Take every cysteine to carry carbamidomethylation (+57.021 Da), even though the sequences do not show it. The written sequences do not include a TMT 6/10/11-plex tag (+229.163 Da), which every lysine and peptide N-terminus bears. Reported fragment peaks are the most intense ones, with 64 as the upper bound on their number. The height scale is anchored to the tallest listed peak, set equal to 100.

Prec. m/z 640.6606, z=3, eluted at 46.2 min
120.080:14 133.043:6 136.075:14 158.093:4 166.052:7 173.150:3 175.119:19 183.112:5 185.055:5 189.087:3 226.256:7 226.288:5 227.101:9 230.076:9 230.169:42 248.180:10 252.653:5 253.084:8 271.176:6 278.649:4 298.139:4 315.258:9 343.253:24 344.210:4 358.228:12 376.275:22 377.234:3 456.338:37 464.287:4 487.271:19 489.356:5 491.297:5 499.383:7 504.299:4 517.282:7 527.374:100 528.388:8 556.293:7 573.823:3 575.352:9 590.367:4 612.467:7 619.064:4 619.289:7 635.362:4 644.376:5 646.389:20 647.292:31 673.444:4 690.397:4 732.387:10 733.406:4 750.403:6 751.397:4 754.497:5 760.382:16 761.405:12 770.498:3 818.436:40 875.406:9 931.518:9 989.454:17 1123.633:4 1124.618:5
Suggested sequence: QECLN(+0.98)NIGDASSLIR [0.90] / QECLNN(+0.98)IGDASSLIR [0.10]
Mods: deamidation on N5
Elemental formula: C76[13C]4H135N22[15N]O29S
Intensity explained: 39%
Source protein: Transportin-2 (TNPO2, O14787)
Protein positions: 91-105
Protein's organism: Homo sapiens
Measured neutral mass: 1918.960 Da
Residues the ladder does not order: S11-I14
Peak assignments (first sequence):
  133.04 imm. C(cam)
  158.09 y1-NH3+
  175.12 y1+
  230.17 whole tag
  271.18 y2-NH3+
  358.23 b1+
  487.27 b2+
  575.35 y5+
  646.39 y6+
  647.29 b3+
  732.39 a4+
  760.38 b4+
  761.41 y7+
  818.44 y8+
  875.41 b5+
  931.52 y9+
  989.45 b6+

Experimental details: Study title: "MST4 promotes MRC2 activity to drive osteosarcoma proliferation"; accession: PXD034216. This one is from Homo sapiens. Conditions of this sample: strain: SaOS-2; material: osteosarcoma cells; tmt mix: MST4 overexpression and empty vector control, three replicates each. The digest was prepared with trypsin. The mass spectrometer used was Orbitrap Fusion, with HCD as the fragmentation method.